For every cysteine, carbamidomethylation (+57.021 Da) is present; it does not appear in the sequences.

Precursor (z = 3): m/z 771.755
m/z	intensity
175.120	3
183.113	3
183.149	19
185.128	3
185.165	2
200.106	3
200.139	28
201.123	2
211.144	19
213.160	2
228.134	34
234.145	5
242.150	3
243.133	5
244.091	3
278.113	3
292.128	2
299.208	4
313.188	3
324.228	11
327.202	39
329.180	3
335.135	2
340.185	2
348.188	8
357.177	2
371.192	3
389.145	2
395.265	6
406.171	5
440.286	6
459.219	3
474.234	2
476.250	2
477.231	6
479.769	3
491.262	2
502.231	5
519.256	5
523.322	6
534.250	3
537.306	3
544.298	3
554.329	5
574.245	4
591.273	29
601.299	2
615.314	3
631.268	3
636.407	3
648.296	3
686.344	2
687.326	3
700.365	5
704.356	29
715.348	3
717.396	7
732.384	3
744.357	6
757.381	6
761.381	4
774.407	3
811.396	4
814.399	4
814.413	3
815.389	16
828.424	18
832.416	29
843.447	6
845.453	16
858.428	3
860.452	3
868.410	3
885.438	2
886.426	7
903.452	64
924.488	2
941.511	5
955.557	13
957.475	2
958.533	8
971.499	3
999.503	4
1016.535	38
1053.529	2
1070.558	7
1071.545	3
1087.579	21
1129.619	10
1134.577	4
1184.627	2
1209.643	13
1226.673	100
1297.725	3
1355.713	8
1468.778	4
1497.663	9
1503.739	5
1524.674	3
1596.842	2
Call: NLVLNYGALEPLLAQLNENSK (99%)
Modifications: none; Elemental formula: C103H169N27O33; Calculated mass: 2312.2376 Da; Precursor neutral mass: 2312.243 Da
Peak assignments:
ion	m/z
int(PL-28)	183.149
int(AL)	185.128
int(LV-28)	185.165
a2	200.139
int(PL)	211.144
int(LV)	213.160
b2	228.134
y2	234.145
int(QL)	242.150
int(LE)	243.133
int(NE)	244.091
int(NY)	278.113
int(YGA)	292.128
a3	299.208
int(LAQ)	313.188
int(PLL)	324.228
b3	327.202
int(NYG)	335.135
int(LEP)	340.185
y3	348.188
int(LNE)	357.177
int(GALE)	371.192
int(PLLA)	395.265
int(NYGA)	406.171
b4	440.286
y4-18	459.219
y4	477.231
int(PLLAQ)	523.322
b5-17	537.306
b5	554.329
y5-17	574.245
y5	591.273
int(PLLAQL)	636.407
y6-18	686.344
y6-17	687.326
b6-17	700.365
y6	704.356
b6	717.396
b7-17	757.381
b7	774.407
y7-18	814.399
y7-17	815.389
b8-17	828.424
y7	832.416
b8	845.453
y8-18	885.438
y8-17	886.426
y8	903.452
b9-17	941.511
b9	958.533
y9-17	999.503
y9	1016.535
b10-17	1070.558
b10	1087.579
y10	1129.619
b11	1184.627
y11-17	1209.643
y11	1226.673
b12	1297.725
y12	1355.713

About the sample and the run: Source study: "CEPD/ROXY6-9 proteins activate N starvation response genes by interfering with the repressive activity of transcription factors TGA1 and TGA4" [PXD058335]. The sample analysed here came from Arabidopsis thaliana. Sample details: strain: Col-0; material: root; treatment: biotin 150 µM, 1 h; extract: streptavidin pull-down of biotinylated proteins. Peptides were produced with trypsin as the protease. Tandem mass spectra were obtained on Q Exactive HF. Multiply charged fragments may be listed at their singly charged m/z, since the data were charge-deconvoluted.